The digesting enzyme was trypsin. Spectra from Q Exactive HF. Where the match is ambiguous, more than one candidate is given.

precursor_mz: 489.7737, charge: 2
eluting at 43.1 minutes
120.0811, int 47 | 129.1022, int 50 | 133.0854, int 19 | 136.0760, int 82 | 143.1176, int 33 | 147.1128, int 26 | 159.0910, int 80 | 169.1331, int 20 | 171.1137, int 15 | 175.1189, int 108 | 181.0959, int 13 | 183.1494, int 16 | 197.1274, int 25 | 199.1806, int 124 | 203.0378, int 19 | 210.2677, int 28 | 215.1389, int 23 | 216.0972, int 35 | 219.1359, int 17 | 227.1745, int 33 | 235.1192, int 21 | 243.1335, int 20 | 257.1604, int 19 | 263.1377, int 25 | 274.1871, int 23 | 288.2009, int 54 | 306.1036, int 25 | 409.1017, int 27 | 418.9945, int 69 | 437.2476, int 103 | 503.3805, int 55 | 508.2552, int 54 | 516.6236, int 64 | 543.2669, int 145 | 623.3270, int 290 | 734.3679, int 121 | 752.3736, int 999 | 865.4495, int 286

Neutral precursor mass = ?
The m/z less the proton mass (1.00728), all multiplied by 2, is 977.533 Da.

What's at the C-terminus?
R, that is, arginine.

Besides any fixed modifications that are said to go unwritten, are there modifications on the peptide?
No, there is none to report.

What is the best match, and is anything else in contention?
IIEWYVR, very high

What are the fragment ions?
175.12 = y1 | 274.19 = y2 | 437.25 = y3 | 623.33 = y4 | 752.37 = y5 | 865.45 = y6 | 227.17 = b2 | 257.16 = y2-NH3 | 734.37 = y5-H2O | 199.18 = a2 | 215.14 = int. IE-CO | 243.13 = int. IE | 263.14 = int. YV | 136.08 = Y immonium | 159.09 = W immonium

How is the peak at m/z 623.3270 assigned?
The ion at m/z 623.3270 is y4, corresponding to the last 4 residues (WYVR), charge 1+.

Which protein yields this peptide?
Glutathione S-transferase (CHLRE_15g636750v5, A0A2K3CWI2), residues 13 to 19.